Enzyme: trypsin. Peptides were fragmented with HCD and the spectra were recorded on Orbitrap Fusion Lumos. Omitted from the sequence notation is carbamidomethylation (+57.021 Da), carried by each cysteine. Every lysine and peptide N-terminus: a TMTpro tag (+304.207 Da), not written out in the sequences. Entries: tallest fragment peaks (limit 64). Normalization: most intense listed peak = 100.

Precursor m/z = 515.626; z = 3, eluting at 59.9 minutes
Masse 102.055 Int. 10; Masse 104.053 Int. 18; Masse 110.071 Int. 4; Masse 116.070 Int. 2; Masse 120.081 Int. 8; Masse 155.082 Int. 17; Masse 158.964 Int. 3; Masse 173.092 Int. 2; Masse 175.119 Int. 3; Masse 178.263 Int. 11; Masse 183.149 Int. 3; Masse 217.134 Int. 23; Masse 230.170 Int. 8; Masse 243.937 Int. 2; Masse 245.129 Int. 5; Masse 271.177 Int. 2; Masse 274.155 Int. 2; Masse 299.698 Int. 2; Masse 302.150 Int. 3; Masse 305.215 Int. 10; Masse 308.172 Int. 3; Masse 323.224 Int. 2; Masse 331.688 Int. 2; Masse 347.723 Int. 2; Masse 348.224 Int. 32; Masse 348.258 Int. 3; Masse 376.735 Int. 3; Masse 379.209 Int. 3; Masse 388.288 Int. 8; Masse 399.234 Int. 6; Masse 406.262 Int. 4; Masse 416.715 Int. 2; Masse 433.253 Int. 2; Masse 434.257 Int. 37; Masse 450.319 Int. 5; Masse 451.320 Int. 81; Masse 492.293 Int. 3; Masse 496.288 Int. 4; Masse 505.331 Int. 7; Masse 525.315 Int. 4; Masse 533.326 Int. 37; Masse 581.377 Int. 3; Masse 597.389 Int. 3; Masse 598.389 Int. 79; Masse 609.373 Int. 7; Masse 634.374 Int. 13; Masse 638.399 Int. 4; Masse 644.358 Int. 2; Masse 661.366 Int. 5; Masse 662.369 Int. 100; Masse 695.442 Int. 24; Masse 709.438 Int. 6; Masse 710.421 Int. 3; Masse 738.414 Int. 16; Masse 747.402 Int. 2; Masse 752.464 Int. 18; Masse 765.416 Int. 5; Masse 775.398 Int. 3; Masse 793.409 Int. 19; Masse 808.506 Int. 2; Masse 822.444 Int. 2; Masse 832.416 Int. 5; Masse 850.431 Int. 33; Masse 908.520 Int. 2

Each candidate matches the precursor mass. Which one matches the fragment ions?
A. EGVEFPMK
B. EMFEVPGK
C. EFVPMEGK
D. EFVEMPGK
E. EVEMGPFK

E fits best. Count of matched b and y ions: 2 for A, 2 for B, 2 for C, 2 for D and 12 for E.

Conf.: 0.99
Fragment annotation: 451.320 -> y1, 598.389 -> y2, 299.698 -> y2 2+, 695.442 -> y3, 348.224 -> y3 2+, 752.464 -> y4, 376.735 -> y4 2+, 434.257 -> b1, 533.326 -> b2, 662.369 -> b3, 793.409 -> b4, 850.431 -> b5, 644.358 -> b3-H2O, 775.398 -> b4-H2O, 832.416 -> b5-H2O, 406.262 -> a1, 505.331 -> a2, 634.374 -> a3, 765.416 -> a4, 155.082 -> internal GP, 217.134 -> internal PF-CO, 245.129 -> internal PF, 302.150 -> internal GPF, 102.055 -> imm E, 104.053 -> imm M, 120.081 -> imm F, 305.215 -> intact tag